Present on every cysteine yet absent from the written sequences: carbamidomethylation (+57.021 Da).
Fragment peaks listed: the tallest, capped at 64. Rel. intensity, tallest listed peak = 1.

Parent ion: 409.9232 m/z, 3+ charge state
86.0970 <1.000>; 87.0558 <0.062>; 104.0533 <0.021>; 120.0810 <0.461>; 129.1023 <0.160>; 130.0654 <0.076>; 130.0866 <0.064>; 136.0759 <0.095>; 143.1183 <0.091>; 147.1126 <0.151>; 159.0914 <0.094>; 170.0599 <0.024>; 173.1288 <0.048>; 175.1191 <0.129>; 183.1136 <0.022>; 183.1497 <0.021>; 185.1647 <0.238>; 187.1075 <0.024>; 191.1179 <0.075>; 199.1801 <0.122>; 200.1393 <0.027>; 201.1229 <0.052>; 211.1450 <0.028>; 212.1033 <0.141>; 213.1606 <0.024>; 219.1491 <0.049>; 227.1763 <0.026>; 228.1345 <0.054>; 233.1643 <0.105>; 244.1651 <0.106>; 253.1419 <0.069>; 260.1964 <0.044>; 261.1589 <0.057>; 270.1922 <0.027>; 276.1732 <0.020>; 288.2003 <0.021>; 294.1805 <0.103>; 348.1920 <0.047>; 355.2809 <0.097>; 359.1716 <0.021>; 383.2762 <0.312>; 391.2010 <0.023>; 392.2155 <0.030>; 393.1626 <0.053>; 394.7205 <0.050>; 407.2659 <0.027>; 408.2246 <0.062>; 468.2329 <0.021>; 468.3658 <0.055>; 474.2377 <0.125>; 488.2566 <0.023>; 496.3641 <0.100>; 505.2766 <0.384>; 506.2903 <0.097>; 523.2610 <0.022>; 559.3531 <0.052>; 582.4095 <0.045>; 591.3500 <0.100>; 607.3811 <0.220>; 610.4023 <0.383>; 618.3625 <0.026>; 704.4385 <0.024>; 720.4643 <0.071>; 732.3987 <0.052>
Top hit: RLIINLPNFK (prob. 0.99)
Mods: none
Precursor error: -1.8 ppm
Intensity explained: 63%
Backbone bonds with an ion: 8 of 9
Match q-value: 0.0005
Protein match: Proteasome subunit beta (PSYICH_LOCUS4045, A0A9P0CL60)
Order not shown by the fragments: R1-L2
Labelled peaks: 86.10 -> immonium L/I | 87.06 -> immonium N | 120.08 -> immonium F | 129.10 -> y1-H2O | 130.09 -> y1-NH3 | 147.11 -> y1 | 183.15 -> internal-LP-CO | 199.18 -> internal-LI-CO | 200.14 -> internal-IN-CO | 211.15 -> internal-LP | 212.10 -> internal-PN | 227.18 -> internal-LI | 228.13 -> internal-IN | 253.14 -> y4²⁺ | 270.19 -> b2 | 294.18 -> y2 | 355.28 -> a3 | 359.17 -> internal-PNF | 383.28 -> b3 | 391.20 -> y3-NH3 | 408.22 -> y3 | 468.37 -> a4 | 496.36 -> b4 | 505.28 -> y4 | 582.41 -> a5 | 610.40 -> b5 | 618.36 -> y5 | 732.40 -> y6

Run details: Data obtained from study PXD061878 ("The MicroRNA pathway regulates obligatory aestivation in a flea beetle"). Species of origin: Psylliodes chrysocephalus. Experimental condition: material: whole body, adult females (pool of 4). The sample was digested using trypsin. Precursors were fragmented using HCD; instrument: Q Exactive.